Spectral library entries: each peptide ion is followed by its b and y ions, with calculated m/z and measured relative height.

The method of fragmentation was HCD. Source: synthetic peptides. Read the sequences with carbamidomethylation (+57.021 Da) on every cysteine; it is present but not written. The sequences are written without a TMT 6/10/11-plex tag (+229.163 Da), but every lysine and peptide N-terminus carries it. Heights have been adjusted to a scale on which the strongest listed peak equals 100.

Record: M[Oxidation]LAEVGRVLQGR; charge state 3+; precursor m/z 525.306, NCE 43
	175.119 [46] "y1"
	232.140 [17] "y2"
	237.145 [1] "y4++"
	360.199 [24] "y3"
	364.730 [5] "y6++"
	377.206 [12] "b1"
	393.241 [6] "y7++"
	442.775 [100] "y8++"
	473.283 [45] "y4"
	490.290 [17] "b2"
	507.296 [9] "y9++"
	542.815 [44] "y10++"
	551.318 [1] "b8++"
	561.327 [8] "b3"
	572.352 [46] "y5"
	599.357 [34] "y11++"
	607.860 [3] "b9++"
	690.369 [10] "b4"
	728.453 [4] "y6"
	785.474 [2] "y7"
	1197.706 [1] "y11"

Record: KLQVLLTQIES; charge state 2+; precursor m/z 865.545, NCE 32
	235.092 [2] "y2"
	348.177 [3] "y3"
	476.235 [2] "y4"
	520.865 [74] "b5++"
	577.407 [81] "b6++"
	587.428 [6] "b1"
	627.931 [68] "b7++"
	691.960 [100] "b8++"
	700.512 [3] "b2"
	748.502 [25] "b9++"
	813.024 [20] "b10++"
	828.571 [8] "b3"
	927.639 [12] "b4"
	1040.723 [15] "b5"
	1153.807 [14] "b6"
	1254.855 [8] "b7"
	1382.914 [4] "b8"

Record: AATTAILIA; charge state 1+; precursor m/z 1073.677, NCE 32
	301.207 [13] "b1"
	372.244 [17] "b2"
	473.292 [20] "b3"
	574.340 [34] "b4"
	645.377 [100] "b5"
	758.461 [97] "b6"
	871.545 [73] "b7"
	984.629 [20] "b8"

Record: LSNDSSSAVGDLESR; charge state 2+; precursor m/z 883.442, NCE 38
	175.119 [38] "y1"
	262.151 [90] "y2"
	343.254 [43] "b1"
	391.194 [7] "y3"
	430.286 [17] "b2"
	504.278 [100] "y4"
	544.329 [10] "b3"
	619.305 [5] "y5"
	659.356 [49] "b4"
	676.326 [10] "y6"
	746.388 [9] "b5"
	775.394 [5] "y7"
	833.420 [9] "b6"
	846.432 [5] "y8"
	920.452 [13] "b7"
	933.464 [5] "y9"
	991.489 [19] "b8"
	1020.496 [5] "y10"
	1090.558 [9] "b9"
	1107.528 [27] "y11"
	1147.579 [2] "b10"
	1222.555 [3] "y12"
	1262.606 [15] "b11"
	1336.598 [3] "y13"
	1423.630 [7] "y14"
	1504.733 [1] "b13"
	1591.765 [3] "b14"

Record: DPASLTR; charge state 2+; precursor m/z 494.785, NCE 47
	175.119 [96] "y1"
	276.167 [9] "y2"
	345.197 [66] "b1"
	442.250 [9] "b2"
	476.283 [6] "y4"
	513.287 [23] "b3"
	547.320 [4] "y5"
	600.319 [35] "b4"
	644.373 [100] "y6"
	713.403 [6] "b5"

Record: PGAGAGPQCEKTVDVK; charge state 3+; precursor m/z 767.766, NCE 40
	327.223 [2] "b1"
	376.276 [51] "y1"
	384.244 [19] "b2"
	455.282 [23] "b3"
	475.344 [100] "y2"
	512.303 [25] "b4"
	574.376 [12] "y6++"
	583.340 [25] "b5"
	590.371 [27] "y3"
	638.897 [4] "y7++"
	640.362 [30] "b6"
	689.440 [14] "y4"
	718.913 [5] "y8++"
	737.414 [3] "b7"
	756.406 [16] "b11++"
	790.487 [20] "y5"
	806.930 [10] "b12++"
	831.468 [15] "y10++"
	856.464 [7] "b13++"
	859.979 [16] "y11++"
	865.473 [14] "b8"
	895.498 [7] "y12++"
	913.977 [49] "b14++"
	924.008 [13] "y13++"
	959.527 [7] "y14++"
	963.511 [7] "b15++"
	988.038 [5] "y15++"
	1025.504 [7] "b9"
	1147.745 [7] "y6"
	1154.546 [13] "b10"
	1276.788 [3] "y7"
	1436.818 [2] "y8"
	1661.930 [2] "y10"

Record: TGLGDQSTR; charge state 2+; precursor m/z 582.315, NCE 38
	175.119 [34] "y1"
	276.167 [4] "y2"
	331.218 [13] "b1"
	363.199 [6] "y3"
	388.239 [12] "b2"
	491.257 [100] "y4"
	501.323 [19] "b3"
	558.345 [14] "b4"
	606.284 [2] "y5"
	663.306 [9] "y6"
	673.372 [85] "b5"
	776.390 [3] "y7"
	801.430 [16] "b6"
	833.411 [20] "y8"
	888.462 [9] "b7"

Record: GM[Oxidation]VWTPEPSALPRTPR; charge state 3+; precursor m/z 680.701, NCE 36
	175.119 [17] "y1"
	272.172 [8] "y2"
	287.192 [7] "b1"
	313.690 [7] "y5++"
	370.232 [11] "y6++"
	373.219 [4] "y3"
	405.751 [3] "y7++"
	434.227 [8] "b2"
	497.793 [100] "y9++"
	533.295 [16] "b3"
	562.315 [2] "y10++"
	610.841 [39] "y11++"
	626.373 [11] "y5"
	661.365 [8] "y12++"
	719.375 [9] "b4"
	754.404 [8] "y13++"
	803.939 [8] "y14++"
	810.494 [2] "y7"
	820.422 [15] "b5"
	897.526 [4] "y8"
	994.579 [19] "y9"
	1046.518 [9] "b7"
	1123.622 [2] "y10"
	1220.675 [11] "y11"
	1321.722 [1] "y12"

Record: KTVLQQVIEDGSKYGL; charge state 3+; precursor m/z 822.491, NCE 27
	294.218 [1] "b1++"
	352.187 [3] "y3"
	394.276 [7] "b3++"
	450.818 [10] "b4++"
	484.766 [1] "y7++"
	514.847 [24] "b5++"
	549.287 [3] "y8++"
	578.876 [62] "b6++"
	587.428 [1] "b1"
	605.829 [5] "y9++"
	628.411 [100] "b7++"
	655.364 [2] "y10++"
	684.953 [60] "b8++"
	709.445 [6] "y4"
	719.393 [1] "y11++"
	749.474 [39] "b9++"
	787.544 [2] "b3"
	796.477 [6] "y5"
	806.987 [46] "b10++"
	835.498 [10] "b11++"
	853.498 [24] "y6"
	879.014 [6] "b12++"
	900.628 [3] "b4"
	968.525 [17] "y7"
	1028.687 [4] "b5"
	1057.643 [2] "b13++"
	1097.568 [24] "y8"
	1210.652 [22] "y9"
	1255.814 [4] "b7"
	1309.720 [5] "y10"
	1368.898 [1] "b8"
	1437.779 [2] "y11"

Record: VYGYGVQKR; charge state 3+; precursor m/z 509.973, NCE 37
	175.119 [65] "y1"
	266.692 [4] "y2++"
	329.239 [37] "b1"
	408.766 [4] "y5++"
	490.298 [6] "y6++"
	492.302 [22] "b2"
	518.809 [20] "y7++"
	549.323 [84] "b3"
	600.340 [84] "y8++"
	660.435 [10] "y3"
	677.400 [41] "b8++"
	712.387 [29] "b4"
	769.408 [100] "b5"
	816.525 [14] "y5"
	868.477 [22] "b6"
	979.589 [6] "y6"
	996.535 [10] "b7"
	1036.610 [18] "y7"
	1199.673 [27] "y8"

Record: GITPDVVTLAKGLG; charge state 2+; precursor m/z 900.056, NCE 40
	287.192 [82] "b1"
	400.276 [90] "b2"
	501.323 [73] "b3"
	603.403 [41] "y4"
	674.440 [27] "y5"
	713.403 [100] "b5"
	777.487 [11] "b11++"
	787.524 [16] "y6"
	805.998 [6] "b12++"
	812.472 [38] "b6"
	888.572 [24] "y7"
	911.540 [26] "b7"
	987.640 [9] "y8"
	1012.588 [15] "b8"
	1086.708 [7] "y9"
	1125.672 [13] "b9"
	1196.709 [6] "b10"
	1298.788 [12] "y11"

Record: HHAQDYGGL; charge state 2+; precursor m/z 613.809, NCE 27
	132.102 [4] "y1"
	189.123 [7] "y2"
	246.145 [8] "y3"
	352.195 [22] "b4++"
	367.229 [15] "b1"
	409.208 [19] "y4"
	409.709 [100] "b5++"
	491.241 [67] "b6++"
	504.288 [25] "b2"
	519.751 [83] "b7++"
	524.235 [7] "y5"
	548.262 [91] "b8++"
	575.325 [24] "b3"
	652.294 [7] "y6"
	703.384 [16] "b4"
	723.331 [6] "y7"
	818.411 [24] "b5"
	860.390 [5] "y8"
	981.474 [3] "b6"

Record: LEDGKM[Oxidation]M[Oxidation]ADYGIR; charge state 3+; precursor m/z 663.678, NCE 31
	175.119 [22] "y1"
	343.254 [6] "b1"
	472.297 [6] "b2"
	501.305 [3] "b5++"
	508.288 [100] "y4"
	574.823 [3] "b6++"
	587.324 [44] "b3"
	623.315 [3] "y5"
	694.352 [3] "y6"
	701.855 [19] "y10++"
	741.373 [44] "b9++"
	823.889 [3] "y12++"
	851.415 [9] "b11++"
	907.957 [6] "b12++"

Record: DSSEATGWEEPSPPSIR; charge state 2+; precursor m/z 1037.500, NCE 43
	175.119 [54] "y1"
	288.203 [11] "y2"
	345.197 [66] "b1"
	375.235 [4] "y3"
	432.229 [30] "b2"
	472.288 [12] "y4"
	519.261 [33] "b3"
	569.341 [57] "y5"
	648.304 [77] "b4"
	656.373 [6] "y6"
	719.341 [43] "b5"
	753.425 [100] "y7"
	820.389 [24] "b6"
	877.410 [42] "b7"
	882.468 [22] "y8"
	1011.511 [7] "y9"
	1063.489 [18] "b8"
	1192.532 [14] "b9"
	1197.590 [4] "y10"
	1254.611 [11] "y11"
	1321.575 [8] "b10"
	1355.659 [6] "y12"
	1729.803 [5] "y16"